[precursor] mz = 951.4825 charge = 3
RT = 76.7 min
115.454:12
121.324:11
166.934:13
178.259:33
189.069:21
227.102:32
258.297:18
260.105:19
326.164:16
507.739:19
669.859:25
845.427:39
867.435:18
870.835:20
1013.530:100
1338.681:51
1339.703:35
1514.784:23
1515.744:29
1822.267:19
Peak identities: 845.427 y7 | 1013.530 y9 +PA | 1338.681 y12 +PEV | 669.859 y12 2+ | 189.069 b2 +GM | 260.105 b3 +A | 227.102 int. PE
Ranked matches:
  GMAELNVQESKVEVPEVPAPTKNEEK, 60%
Observed mass: 2851.426 Da

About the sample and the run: Sample details: organism: Saccharomyces cerevisiae. Digestion was done with trypsin. Ion dissociation was performed by HCD.